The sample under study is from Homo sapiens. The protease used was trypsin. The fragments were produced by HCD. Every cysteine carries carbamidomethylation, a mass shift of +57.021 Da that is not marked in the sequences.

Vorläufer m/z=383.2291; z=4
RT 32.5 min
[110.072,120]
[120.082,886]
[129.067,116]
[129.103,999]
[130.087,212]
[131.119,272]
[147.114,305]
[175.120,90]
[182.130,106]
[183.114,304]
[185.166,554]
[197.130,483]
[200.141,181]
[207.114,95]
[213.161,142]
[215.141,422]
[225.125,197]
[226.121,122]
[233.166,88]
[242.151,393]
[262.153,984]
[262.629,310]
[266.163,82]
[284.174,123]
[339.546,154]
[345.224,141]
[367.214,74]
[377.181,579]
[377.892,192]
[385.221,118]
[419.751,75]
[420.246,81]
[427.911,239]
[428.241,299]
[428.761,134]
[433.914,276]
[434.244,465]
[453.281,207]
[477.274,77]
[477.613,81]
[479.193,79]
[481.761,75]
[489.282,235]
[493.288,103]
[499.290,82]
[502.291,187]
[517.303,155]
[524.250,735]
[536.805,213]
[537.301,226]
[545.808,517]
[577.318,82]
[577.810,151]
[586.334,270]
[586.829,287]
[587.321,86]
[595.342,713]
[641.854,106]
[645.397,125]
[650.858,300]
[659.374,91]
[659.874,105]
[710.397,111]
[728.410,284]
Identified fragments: 147.114 is y1 +K, 284.174 is y2 +H, 385.221 is y3 +T, 728.410 is y6 +TNK, 428.761 is y7++ +K, 502.291 is y8++ +F, 545.808 is y9++ +S, 595.342 is y10++ +V, 659.374 is y11++ +Q, 477.613 is y12+++ +L, 213.161 is b2 +VL, 129.103 is y1-H2O, 130.087 is y1-NH3, 266.163 is y2-H2O, 367.214 is y3-H2O, 710.397 is y6-H2O, 419.751 is y7-H2O++, 420.246 is y7-NH3++, 493.288 is y8-H2O++, 536.805 is y9-H2O++, 586.334 is y10-H2O++, 586.829 is y10-NH3++, 650.858 is y11-NH3++, 185.166 is a2, 110.072 is H immonium, 120.082 is F immonium, 537.301 is y9-H2O++ M+1, 659.874 is y11++ M+1
Putative peptide: VLQVSFKTNKTHK
Conf.: confident, 98%
Modifications: none
Chemical formula: C69H116N20O19
Mass error: +9.6 ppm
Matched intensity: 46%
Bond coverage: 10 of 12
Protein's organism: Homo sapiens
Measured neutral mass: 1528.887 Da